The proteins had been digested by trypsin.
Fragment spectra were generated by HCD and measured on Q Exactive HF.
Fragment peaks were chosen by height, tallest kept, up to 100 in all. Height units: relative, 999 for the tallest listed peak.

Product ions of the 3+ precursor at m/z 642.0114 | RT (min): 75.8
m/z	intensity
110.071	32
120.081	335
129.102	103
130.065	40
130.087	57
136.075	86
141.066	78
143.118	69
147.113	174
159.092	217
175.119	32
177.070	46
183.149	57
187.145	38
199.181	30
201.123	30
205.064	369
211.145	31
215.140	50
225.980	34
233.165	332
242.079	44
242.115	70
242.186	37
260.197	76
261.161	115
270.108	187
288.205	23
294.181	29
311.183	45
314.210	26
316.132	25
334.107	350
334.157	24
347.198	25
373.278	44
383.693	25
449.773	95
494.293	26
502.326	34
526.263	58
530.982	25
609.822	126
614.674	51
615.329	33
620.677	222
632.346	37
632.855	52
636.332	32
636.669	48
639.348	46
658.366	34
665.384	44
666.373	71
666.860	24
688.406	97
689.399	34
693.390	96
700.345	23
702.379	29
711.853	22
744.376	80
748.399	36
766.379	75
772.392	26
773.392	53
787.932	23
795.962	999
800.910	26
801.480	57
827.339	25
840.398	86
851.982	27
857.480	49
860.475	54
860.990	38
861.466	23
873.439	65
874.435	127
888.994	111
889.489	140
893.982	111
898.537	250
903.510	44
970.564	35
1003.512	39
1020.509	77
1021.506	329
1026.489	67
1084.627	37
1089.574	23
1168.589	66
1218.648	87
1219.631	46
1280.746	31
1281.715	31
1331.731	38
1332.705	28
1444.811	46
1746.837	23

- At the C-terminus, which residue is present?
  Lysine (K)

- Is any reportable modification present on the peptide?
  Yes, the following: oxidation on M1.

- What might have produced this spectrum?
  M[+15.9949]GEPGRPVWPLWELLK
How sure: confident, 99%

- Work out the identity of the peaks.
  m/z 147.11: y1
m/z 260.20: y2
m/z 373.28: y3
m/z 187.15: y3²⁺
m/z 502.33: y4
m/z 688.41: y5
m/z 801.48: y6
m/z 898.54: y7
m/z 449.77: y7²⁺
m/z 1084.63: y8
m/z 1280.75: y10
m/z 795.96: y13²⁺
m/z 860.48: y14²⁺
m/z 888.99: y15²⁺
m/z 205.06: b2
m/z 334.11: b3
m/z 840.40: b8
m/z 1026.49: b9
m/z 711.85: b12²⁺
m/z 129.10: y1-H2O
m/z 130.09: y1-NH3
m/z 242.19: y2-H2O
m/z 851.98: y14-NH3²⁺
m/z 141.07: b2-CH4SO
m/z 270.11: b3-CH4SO
m/z 177.07: a2
m/z 620.68: parent-CH4SO³⁺
m/z 636.33: parent-NH3³⁺
m/z 183.15: int(PL-CO)
m/z 211.15: int(PL)
m/z 311.18: int(PGR)
m/z 316.13: int(WE)
m/z 526.26: int(PLWE)
m/z 639.35: int(PLWEL)
m/z 159.09: immonium W
m/z 636.67: parent-NH3³⁺+i
m/z 889.49: y15²⁺+i

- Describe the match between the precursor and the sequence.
  The m/z should be 642.0098 in theory, so the error is +2.4 ppm.